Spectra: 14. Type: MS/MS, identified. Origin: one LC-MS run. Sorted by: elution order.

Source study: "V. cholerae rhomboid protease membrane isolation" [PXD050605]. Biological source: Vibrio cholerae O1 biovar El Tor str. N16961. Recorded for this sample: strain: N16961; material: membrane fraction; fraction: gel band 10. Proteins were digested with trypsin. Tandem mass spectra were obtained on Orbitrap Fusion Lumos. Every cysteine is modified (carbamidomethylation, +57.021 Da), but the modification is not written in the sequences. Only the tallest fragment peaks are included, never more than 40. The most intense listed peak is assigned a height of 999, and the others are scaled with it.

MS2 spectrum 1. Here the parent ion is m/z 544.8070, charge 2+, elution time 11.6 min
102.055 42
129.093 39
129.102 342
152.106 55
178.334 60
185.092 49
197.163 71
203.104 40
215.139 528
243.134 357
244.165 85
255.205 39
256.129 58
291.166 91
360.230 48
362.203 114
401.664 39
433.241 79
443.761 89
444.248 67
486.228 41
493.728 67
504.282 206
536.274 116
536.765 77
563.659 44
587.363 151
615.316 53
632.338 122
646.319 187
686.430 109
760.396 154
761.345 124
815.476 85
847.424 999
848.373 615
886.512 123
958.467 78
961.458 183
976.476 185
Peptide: TTAEVINGRK
Reliability: probable, 90%
Theoretical neutral mass: 1087.5986 Da | Mass error: +0.8 ppm
Matched peaks:
102.055 42 imm E
129.093 39 n/a
129.102 342 y(1)-H2O
152.106 55 n/a
178.334 60 n/a
185.092 49 b(2)-H2O
197.163 71 n/a
203.104 40 b(2)
215.139 528 n/a
243.134 357 n/a
244.165 85 n/a
255.205 39 n/a
256.129 58 b(3)-H2O
291.166 91 n/a
360.230 48 y(3)
362.203 114 n/a
401.664 39 n/a
433.241 79 n/a
443.761 89 y(8)^2
444.248 67 n/a
486.228 41 n/a
493.728 67 n/a
504.282 206 n/a
536.274 116 n/a
536.765 77 n/a
563.659 44 n/a
587.363 151 y(5)
615.316 53 n/a
632.338 122 n/a
646.319 187 n/a
686.430 109 y(6)
760.396 154 n/a
761.345 124 n/a
815.476 85 y(7)
847.424 999 n/a
848.373 615 n/a
886.512 123 y(8)
958.467 78 n/a
961.458 183 n/a
976.476 185 n/a

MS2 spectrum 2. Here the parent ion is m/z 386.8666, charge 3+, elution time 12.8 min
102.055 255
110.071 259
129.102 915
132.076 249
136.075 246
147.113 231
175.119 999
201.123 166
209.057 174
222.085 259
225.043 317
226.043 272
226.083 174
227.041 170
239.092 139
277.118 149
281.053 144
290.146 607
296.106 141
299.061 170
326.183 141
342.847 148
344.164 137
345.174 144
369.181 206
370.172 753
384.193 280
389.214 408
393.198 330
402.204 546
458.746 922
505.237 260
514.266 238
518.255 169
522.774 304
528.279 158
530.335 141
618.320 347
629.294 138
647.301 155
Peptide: NQLREEVDR
Reliability: confident, 99%
Theoretical neutral mass: 1157.5789 Da | Mass error: -0.8 ppm
Matched peaks:
102.055 255 imm E
110.071 259 n/a
129.102 915 n/a
132.076 249 n/a
136.075 246 n/a
147.113 231 n/a
175.119 999 y(1)
201.123 166 n/a
209.057 174 n/a
222.085 259 n/a
225.043 317 n/a
226.043 272 n/a
226.083 174 b(2)-NH3
227.041 170 n/a
239.092 139 n/a
277.118 149 n/a
281.053 144 n/a
290.146 607 y(2)
296.106 141 n/a
299.061 170 n/a
326.183 141 n/a
342.847 148 n/a
344.164 137 n/a
345.174 144 n/a
369.181 206 n/a
370.172 753 n/a
384.193 280 n/a
389.214 408 y(3)
393.198 330 y(6)-H2O^2
402.204 546 y(6)^2
458.746 922 y(7)^2
505.237 260 n/a
514.266 238 y(8)-NH3^2
518.255 169 y(4)
522.774 304 y(8)^2
528.279 158 int LREE
530.335 141 n/a
618.320 347 n/a
629.294 138 y(5)-H2O
647.301 155 y(5)

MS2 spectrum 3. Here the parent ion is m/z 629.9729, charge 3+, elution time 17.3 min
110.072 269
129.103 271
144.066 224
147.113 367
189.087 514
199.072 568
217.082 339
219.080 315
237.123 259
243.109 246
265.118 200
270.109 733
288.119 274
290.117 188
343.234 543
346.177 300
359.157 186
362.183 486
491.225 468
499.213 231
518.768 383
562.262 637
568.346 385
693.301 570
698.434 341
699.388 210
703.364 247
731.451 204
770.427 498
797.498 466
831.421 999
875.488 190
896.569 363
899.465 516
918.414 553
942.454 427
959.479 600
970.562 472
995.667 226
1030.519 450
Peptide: DTAASAVNQAQGANEALEK
Reliability: probable, 90%
Theoretical neutral mass: 1886.8970 Da | Mass error: -0.1 ppm
Matched peaks:
110.072 269 n/a
129.103 271 y(1)-H2O
144.066 224 n/a
147.113 367 y(1)
189.087 514 a(2)
199.072 568 b(2)-H2O
217.082 339 b(2)
219.080 315 n/a
237.123 259 n/a
243.109 246 int GAN
265.118 200 n/a
270.109 733 b(3)-H2O
288.119 274 b(3)
290.117 188 n/a
343.234 543 n/a
346.177 300 n/a
359.157 186 b(4)
362.183 486 n/a
491.225 468 n/a
499.213 231 b(6)-H2O
518.768 383 n/a
562.262 637 n/a
568.346 385 n/a
693.301 570 n/a
698.434 341 n/a
699.388 210 n/a
703.364 247 y(6)
731.451 204 n/a
770.427 498 n/a
797.498 466 n/a
831.421 999 y(8)
875.488 190 n/a
896.569 363 n/a
899.465 516 n/a
918.414 553 n/a
942.454 427 y(9)-NH3
959.479 600 y(9)
970.562 472 n/a
995.667 226 n/a
1030.519 450 y(10)

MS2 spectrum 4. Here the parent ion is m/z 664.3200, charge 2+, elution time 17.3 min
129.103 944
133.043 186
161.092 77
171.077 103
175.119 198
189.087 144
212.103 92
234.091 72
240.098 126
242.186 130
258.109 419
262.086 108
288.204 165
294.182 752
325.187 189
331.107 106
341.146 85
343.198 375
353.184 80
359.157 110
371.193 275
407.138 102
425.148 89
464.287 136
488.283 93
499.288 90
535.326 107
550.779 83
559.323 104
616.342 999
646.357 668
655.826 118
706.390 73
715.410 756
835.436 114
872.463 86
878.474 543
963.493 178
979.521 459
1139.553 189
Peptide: STCTYVGAAELR
Reliability: confident, 99%
Theoretical neutral mass: 1326.6238 Da | Mass error: +1.2 ppm
Matched peaks:
129.103 944 n/a
133.043 186 imm C(cam)
161.092 77 a(2)
171.077 103 b(2)-H2O
175.119 198 y(1)
189.087 144 b(2)
212.103 92 n/a
234.091 72 int TC-CO
240.098 126 n/a
242.186 130 n/a
258.109 419 n/a
262.086 108 int TC
288.204 165 y(2)
294.182 752 n/a
325.187 189 n/a
331.107 106 b(3)-H2O
341.146 85 n/a
343.198 375 n/a
353.184 80 n/a
359.157 110 n/a
371.193 275 n/a
407.138 102 int CTY-H2O
425.148 89 int CTY
464.287 136 n/a
488.283 93 y(4)
499.288 90 n/a
535.326 107 n/a
550.779 83 n/a
559.323 104 y(5)
616.342 999 y(6)
646.357 668 n/a
655.826 118 n/a
706.390 73 n/a
715.410 756 y(7)
835.436 114 n/a
872.463 86 n/a
878.474 543 y(8)
963.493 178 n/a
979.521 459 y(9)
1139.553 189 y(10)

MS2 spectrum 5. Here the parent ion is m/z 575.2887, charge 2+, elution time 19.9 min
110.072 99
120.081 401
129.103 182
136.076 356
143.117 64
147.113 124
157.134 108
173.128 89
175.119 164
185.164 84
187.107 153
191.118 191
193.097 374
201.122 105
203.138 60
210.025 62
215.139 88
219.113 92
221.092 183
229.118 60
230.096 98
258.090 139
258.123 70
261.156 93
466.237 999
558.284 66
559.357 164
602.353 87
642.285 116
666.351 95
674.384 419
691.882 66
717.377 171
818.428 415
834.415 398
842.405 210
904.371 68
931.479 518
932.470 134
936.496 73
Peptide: FAPCDGLLTR
Reliability: confident, 99%
Theoretical neutral mass: 1148.5648 Da | Mass error: -1.7 ppm
Matched peaks:
110.072 99 n/a
120.081 401 imm F
129.103 182 n/a
136.076 356 n/a
143.117 64 n/a
147.113 124 n/a
157.134 108 n/a
173.128 89 n/a
175.119 164 y(1)
185.164 84 n/a
187.107 153 n/a
191.118 191 a(2)
193.097 374 n/a
201.122 105 n/a
203.138 60 n/a
210.025 62 n/a
215.139 88 int LT
219.113 92 b(2)
221.092 183 n/a
229.118 60 n/a
230.096 98 int PC-CO
258.090 139 int PC
258.123 70 n/a
261.156 93 n/a
466.237 999 y(8)^2
558.284 66 n/a
559.357 164 y(5)
602.353 87 n/a
642.285 116 n/a
666.351 95 n/a
674.384 419 y(6)
691.882 66 n/a
717.377 171 n/a
818.428 415 n/a
834.415 398 y(7)
842.405 210 n/a
904.371 68 n/a
931.479 518 n/a
932.470 134 n/a
936.496 73 n/a

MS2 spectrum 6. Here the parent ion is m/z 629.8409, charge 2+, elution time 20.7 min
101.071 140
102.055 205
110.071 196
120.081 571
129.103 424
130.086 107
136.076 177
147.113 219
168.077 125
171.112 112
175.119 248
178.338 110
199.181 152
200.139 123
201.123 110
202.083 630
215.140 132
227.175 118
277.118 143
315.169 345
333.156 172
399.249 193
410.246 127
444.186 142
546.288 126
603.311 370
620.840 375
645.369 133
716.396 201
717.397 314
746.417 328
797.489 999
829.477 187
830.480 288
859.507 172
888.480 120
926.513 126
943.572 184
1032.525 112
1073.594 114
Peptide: QGFEPALQQLK
Reliability: probable, 90%
Theoretical neutral mass: 1257.6717 Da | Mass error: -3.6 ppm
Matched peaks:
101.071 140 a(1)
102.055 205 imm E
110.071 196 n/a
120.081 571 imm F
129.103 424 y(1)-H2O
130.086 107 y(1)-NH3
136.076 177 n/a
147.113 219 y(1)
168.077 125 b(2)-H2O
171.112 112 n/a
175.119 248 n/a
178.338 110 n/a
199.181 152 n/a
200.139 123 n/a
201.123 110 n/a
202.083 630 n/a
215.140 132 n/a
227.175 118 n/a
277.118 143 n/a
315.169 345 n/a
333.156 172 b(3)
399.249 193 y(7)^2
410.246 127 n/a
444.186 142 b(4)-H2O
546.288 126 n/a
603.311 370 n/a
620.840 375 precursor-H2O^2
645.369 133 n/a
716.396 201 n/a
717.397 314 n/a
746.417 328 n/a
797.489 999 y(7)
829.477 187 n/a
830.480 288 n/a
859.507 172 n/a
888.480 120 n/a
926.513 126 y(8)
943.572 184 n/a
1032.525 112 n/a
1073.594 114 y(9)
Probably co-isolated: SNILLIGPTGSGK, charge 2, m/z 628.86; its peaks: b(2) = 202.08, b(3) = 315.17, y(6) = 546.29, y(7) = 603.31, y(8) = 716.40, y(9) = 829.48

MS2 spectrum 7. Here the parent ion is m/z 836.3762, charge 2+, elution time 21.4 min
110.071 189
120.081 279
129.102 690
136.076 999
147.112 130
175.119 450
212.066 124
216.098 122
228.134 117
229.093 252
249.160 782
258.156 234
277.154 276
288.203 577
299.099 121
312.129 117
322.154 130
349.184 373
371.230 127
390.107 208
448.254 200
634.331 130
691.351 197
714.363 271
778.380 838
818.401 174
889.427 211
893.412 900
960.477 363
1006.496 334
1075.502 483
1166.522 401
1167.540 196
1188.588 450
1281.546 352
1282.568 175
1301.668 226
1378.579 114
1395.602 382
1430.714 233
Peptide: YLNDCIDSGWVSSR
Reliability: confident, 99%
Theoretical neutral mass: 1670.7359 Da | Mass error: +1.2 ppm
Matched peaks:
110.071 189 n/a
120.081 279 n/a
129.102 690 n/a
136.076 999 imm Y
147.112 130 n/a
175.119 450 y(1)
212.066 124 n/a
216.098 122 n/a
228.134 117 int LN
229.093 252 n/a
249.160 782 a(2)
258.156 234 n/a
277.154 276 b(2)
288.203 577 n/a
299.099 121 n/a
312.129 117 n/a
322.154 130 n/a
349.184 373 y(3)
371.230 127 n/a
390.107 208 int NDC
448.254 200 y(4)
634.331 130 y(5)
691.351 197 y(6)
714.363 271 n/a
778.380 838 y(7)
818.401 174 n/a
889.427 211 n/a
893.412 900 y(8)
960.477 363 n/a
1006.496 334 y(9)
1075.502 483 n/a
1166.522 401 y(10)
1167.540 196 n/a
1188.588 450 n/a
1281.546 352 y(11)
1282.568 175 n/a
1301.668 226 n/a
1378.579 114 y(12)-NH3
1395.602 382 y(12)
1430.714 233 n/a

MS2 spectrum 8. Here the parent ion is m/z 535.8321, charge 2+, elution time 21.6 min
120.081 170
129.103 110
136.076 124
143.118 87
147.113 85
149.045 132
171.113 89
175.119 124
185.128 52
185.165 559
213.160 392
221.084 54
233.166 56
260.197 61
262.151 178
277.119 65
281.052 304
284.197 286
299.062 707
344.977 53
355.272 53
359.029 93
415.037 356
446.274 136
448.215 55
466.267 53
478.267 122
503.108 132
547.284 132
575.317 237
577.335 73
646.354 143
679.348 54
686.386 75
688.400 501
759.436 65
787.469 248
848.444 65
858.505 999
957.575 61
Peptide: LVAVIESALR
Reliability: confident, 99%
Theoretical neutral mass: 1069.6495 Da | Mass error: +0.1 ppm
Matched peaks:
120.081 170 n/a
129.103 110 n/a
136.076 124 n/a
143.118 87 int VA-CO
147.113 85 n/a
149.045 132 n/a
171.113 89 int VA
175.119 124 y(1)
185.128 52 int AL
185.165 559 a(2)
213.160 392 b(2)
221.084 54 n/a
233.166 56 n/a
260.197 61 n/a
262.151 178 n/a
277.119 65 n/a
281.052 304 n/a
284.197 286 b(3)
299.062 707 n/a
344.977 53 n/a
355.272 53 n/a
359.029 93 n/a
415.037 356 n/a
446.274 136 y(4)
448.215 55 n/a
466.267 53 n/a
478.267 122 n/a
503.108 132 n/a
547.284 132 n/a
575.317 237 y(5)
577.335 73 n/a
646.354 143 n/a
679.348 54 n/a
686.386 75 n/a
688.400 501 y(6)
759.436 65 n/a
787.469 248 y(7)
848.444 65 n/a
858.505 999 y(8)
957.575 61 y(9)

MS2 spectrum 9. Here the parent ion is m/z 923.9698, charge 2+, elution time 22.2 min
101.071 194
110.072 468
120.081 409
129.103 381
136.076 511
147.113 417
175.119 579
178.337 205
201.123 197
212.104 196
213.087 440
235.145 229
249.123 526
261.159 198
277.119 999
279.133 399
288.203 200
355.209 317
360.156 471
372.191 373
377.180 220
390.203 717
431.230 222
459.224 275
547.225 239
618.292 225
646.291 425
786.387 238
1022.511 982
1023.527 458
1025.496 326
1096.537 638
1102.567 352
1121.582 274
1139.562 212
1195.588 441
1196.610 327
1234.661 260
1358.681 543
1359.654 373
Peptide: EFLVYVAENINAEHAK
Reliability: confident, 99%
Theoretical neutral mass: 1845.9261 Da | Mass error: -0.6 ppm
Matched peaks:
101.071 194 n/a
110.072 468 imm H
120.081 409 imm F
129.103 381 y(1)-H2O
136.076 511 imm Y
147.113 417 y(1)
175.119 579 n/a
178.337 205 n/a
201.123 197 y(2)-NH3
212.104 196 n/a
213.087 440 n/a
235.145 229 n/a
249.123 526 a(2)
261.159 198 int FL
277.119 999 b(2)
279.133 399 n/a
288.203 200 n/a
355.209 317 y(3)
360.156 471 n/a
372.191 373 b(3)-H2O
377.180 220 n/a
390.203 717 b(3)
431.230 222 n/a
459.224 275 n/a
547.225 239 n/a
618.292 225 n/a
646.291 425 n/a
786.387 238 n/a
1022.511 982 n/a
1023.527 458 n/a
1025.496 326 y(9)
1096.537 638 y(10)
1102.567 352 n/a
1121.582 274 n/a
1139.562 212 n/a
1195.588 441 n/a
1196.610 327 n/a
1234.661 260 n/a
1358.681 543 y(12)
1359.654 373 n/a

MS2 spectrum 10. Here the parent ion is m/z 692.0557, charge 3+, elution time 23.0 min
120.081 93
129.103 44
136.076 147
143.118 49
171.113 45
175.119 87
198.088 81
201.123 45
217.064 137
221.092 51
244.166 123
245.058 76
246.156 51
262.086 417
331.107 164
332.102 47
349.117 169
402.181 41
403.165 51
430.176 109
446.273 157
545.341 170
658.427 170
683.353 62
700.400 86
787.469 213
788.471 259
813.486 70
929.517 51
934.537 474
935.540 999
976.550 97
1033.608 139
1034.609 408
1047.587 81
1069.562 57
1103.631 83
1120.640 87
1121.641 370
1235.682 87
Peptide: AVIQSTLSQVAYLNQTLPK
Reliability: probable, 90%
Theoretical neutral mass: 2073.1470 Da | Mass error: -0.8 ppm
Matched peaks:
120.081 93 n/a
129.103 44 y(1)-H2O
136.076 147 imm Y
143.118 49 a(2)
171.113 45 b(2)
175.119 87 n/a
198.088 81 n/a
201.123 45 n/a
217.064 137 n/a
221.092 51 n/a
244.166 123 y(2)
245.058 76 n/a
246.156 51 n/a
262.086 417 n/a
331.107 164 n/a
332.102 47 n/a
349.117 169 n/a
402.181 41 n/a
403.165 51 n/a
430.176 109 n/a
446.273 157 n/a
545.341 170 n/a
658.427 170 n/a
683.353 62 n/a
700.400 86 y(6)
787.469 213 n/a
788.471 259 n/a
813.486 70 y(7)
929.517 51 n/a
934.537 474 n/a
935.540 999 n/a
976.550 97 y(8)
1033.608 139 n/a
1034.609 408 n/a
1047.587 81 y(9)
1069.562 57 n/a
1103.631 83 n/a
1120.640 87 n/a
1121.641 370 n/a
1235.682 87 n/a
Probably co-isolated: M(ox)NSVFEIVSLAR, charge 2, m/z 691.36; its peaks: y(1) = 175.12, y(2) = 246.16, b(2) = 262.09, b(3) = 349.12, y(4) = 446.27, y(5) = 545.34, y(6) = 658.43, y(7) = 787.47, y(8) = 934.54, y(9) = 1033.61, y(10) = 1120.64

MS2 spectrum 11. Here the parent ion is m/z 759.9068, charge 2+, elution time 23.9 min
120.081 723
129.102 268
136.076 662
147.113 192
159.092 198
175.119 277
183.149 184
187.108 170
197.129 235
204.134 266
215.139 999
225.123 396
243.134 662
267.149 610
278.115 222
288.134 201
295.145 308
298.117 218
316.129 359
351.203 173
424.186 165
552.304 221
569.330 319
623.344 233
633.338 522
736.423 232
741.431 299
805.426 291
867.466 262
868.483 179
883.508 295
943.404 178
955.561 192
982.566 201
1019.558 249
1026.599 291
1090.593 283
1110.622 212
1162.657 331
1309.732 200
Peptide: EWIATLAADM(ox)LLR
Reliability: probable, 90%
Theoretical neutral mass: 1517.7912 Da | Mass error: +5.2 ppm
Matched peaks:
120.081 723 n/a
129.102 268 n/a
136.076 662 n/a
147.113 192 n/a
159.092 198 imm W
175.119 277 y(1)
183.149 184 n/a
187.108 170 n/a
197.129 235 n/a
204.134 266 n/a
215.139 999 n/a
225.123 396 n/a
243.134 662 n/a
267.149 610 n/a
278.115 222 n/a
288.134 201 a(2)
295.145 308 n/a
298.117 218 b(2)-H2O
316.129 359 b(2)
351.203 173 n/a
424.186 165 n/a
552.304 221 n/a
569.330 319 n/a
623.344 233 n/a
633.338 522 n/a
736.423 232 n/a
741.431 299 y(7)-CH4SO
805.426 291 y(7)
867.466 262 n/a
868.483 179 n/a
883.508 295 n/a
943.404 178 n/a
955.561 192 y(9)-CH4SO
982.566 201 n/a
1019.558 249 y(9)
1026.599 291 y(10)-CH4SO
1090.593 283 y(10)
1110.622 212 n/a
1162.657 331 n/a
1309.732 200 n/a

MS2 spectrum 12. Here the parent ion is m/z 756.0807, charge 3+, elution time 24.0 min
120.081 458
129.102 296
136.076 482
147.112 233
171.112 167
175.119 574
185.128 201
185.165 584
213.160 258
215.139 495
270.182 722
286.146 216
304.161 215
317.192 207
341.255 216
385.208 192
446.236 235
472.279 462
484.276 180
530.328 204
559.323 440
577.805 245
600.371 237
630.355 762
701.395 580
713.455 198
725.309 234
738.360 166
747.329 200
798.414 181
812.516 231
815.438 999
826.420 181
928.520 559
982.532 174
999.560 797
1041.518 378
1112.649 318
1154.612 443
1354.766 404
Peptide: VIGDIAEQTNLLALNAAIEAAR
Reliability: probable, 90%
Theoretical neutral mass: 2265.2329 Da | Mass error: -5.6 ppm
Matched peaks:
120.081 458 n/a
129.102 296 n/a
136.076 482 n/a
147.112 233 n/a
171.112 167 int IG
175.119 574 y(1)
185.128 201 int IA
185.165 584 a(2)
213.160 258 b(2)
215.139 495 n/a
270.182 722 b(3)
286.146 216 n/a
304.161 215 n/a
317.192 207 y(3)
341.255 216 n/a
385.208 192 b(4)
446.236 235 y(4)
472.279 462 n/a
484.276 180 n/a
530.328 204 n/a
559.323 440 y(5)
577.805 245 n/a
600.371 237 n/a
630.355 762 y(6)
701.395 580 y(7)
713.455 198 n/a
725.309 234 n/a
738.360 166 n/a
747.329 200 n/a
798.414 181 y(8)-NH3
812.516 231 n/a
815.438 999 y(8)
826.420 181 n/a
928.520 559 y(9)
982.532 174 y(10)-NH3
999.560 797 y(10)
1041.518 378 b(10)
1112.649 318 y(11)
1154.612 443 b(11)
1354.766 404 n/a
Probably co-isolated: VGLVVDTLIGQEEVVIKPLDK, charge 3, m/z 755.44; its peaks: y(1) = 147.11, y(4) = 472.28, y(5) = 600.37, y(6) = 713.46, y(12) = 1354.77

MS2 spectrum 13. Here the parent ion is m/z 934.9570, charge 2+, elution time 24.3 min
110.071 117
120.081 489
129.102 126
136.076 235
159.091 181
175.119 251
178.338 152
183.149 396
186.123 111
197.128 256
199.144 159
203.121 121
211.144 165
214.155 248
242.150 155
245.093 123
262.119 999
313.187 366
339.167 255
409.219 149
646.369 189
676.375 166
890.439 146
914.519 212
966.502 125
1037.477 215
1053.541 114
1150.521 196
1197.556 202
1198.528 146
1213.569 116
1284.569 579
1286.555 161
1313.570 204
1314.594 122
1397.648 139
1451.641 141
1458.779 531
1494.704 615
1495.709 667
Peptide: FNIPISCFEDIVMQR
Reliability: confident, 99%
Theoretical neutral mass: 1867.8961 Da | Mass error: +1.8 ppm
Matched peaks:
110.071 117 n/a
120.081 489 imm F
129.102 126 n/a
136.076 235 n/a
159.091 181 n/a
175.119 251 y(1)
178.338 152 n/a
183.149 396 n/a
186.123 111 n/a
197.128 256 n/a
199.144 159 n/a
203.121 121 n/a
211.144 165 n/a
214.155 248 n/a
242.150 155 n/a
245.093 123 b(2)-NH3
262.119 999 b(2)
313.187 366 n/a
339.167 255 n/a
409.219 149 n/a
646.369 189 y(5)
676.375 166 n/a
890.439 146 y(7)
914.519 212 n/a
966.502 125 n/a
1037.477 215 n/a
1053.541 114 n/a
1150.521 196 n/a
1197.556 202 n/a
1198.528 146 n/a
1213.569 116 n/a
1284.569 579 y(10)
1286.555 161 n/a
1313.570 204 n/a
1314.594 122 n/a
1397.648 139 y(11)
1451.641 141 n/a
1458.779 531 n/a
1494.704 615 y(12)
1495.709 667 y(12) isotope

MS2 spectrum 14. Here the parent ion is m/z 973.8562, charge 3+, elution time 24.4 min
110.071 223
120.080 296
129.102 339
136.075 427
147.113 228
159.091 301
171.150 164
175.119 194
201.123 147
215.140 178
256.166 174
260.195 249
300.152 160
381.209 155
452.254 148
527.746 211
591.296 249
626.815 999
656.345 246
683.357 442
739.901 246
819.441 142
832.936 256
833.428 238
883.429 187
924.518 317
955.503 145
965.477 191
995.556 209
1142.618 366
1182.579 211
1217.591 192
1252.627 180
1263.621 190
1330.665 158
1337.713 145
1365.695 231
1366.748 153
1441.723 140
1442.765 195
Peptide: VVWHNRPYEAIIGEIFAGEHDILIK
Reliability: probable, 90%
Theoretical neutral mass: 2918.5443 Da | Mass error: +0.8 ppm
Matched peaks:
110.071 223 imm H
120.080 296 imm F
129.102 339 y(1)-H2O
136.075 427 imm Y
147.113 228 y(1)
159.091 301 imm W
171.150 164 a(2)
175.119 194 n/a
201.123 147 n/a
215.140 178 n/a
256.166 174 n/a
260.195 249 y(2)
300.152 160 n/a
381.209 155 n/a
452.254 148 n/a
527.746 211 n/a
591.296 249 b(9)^2
626.815 999 b(10)^2
656.345 246 n/a
683.357 442 b(11)^2
739.901 246 b(12)^2
819.441 142 n/a
832.936 256 b(14)^2
833.428 238 n/a
883.429 187 n/a
924.518 317 y(8)
955.503 145 n/a
965.477 191 n/a
995.556 209 y(9)
1142.618 366 y(10)
1182.579 211 n/a
1217.591 192 b(21)^2
1252.627 180 b(10)
1263.621 190 n/a
1330.665 158 b(23)^2
1337.713 145 a(11)
1365.695 231 b(11)
1366.748 153 y(12)-H2O
1441.723 140 n/a
1442.765 195 n/a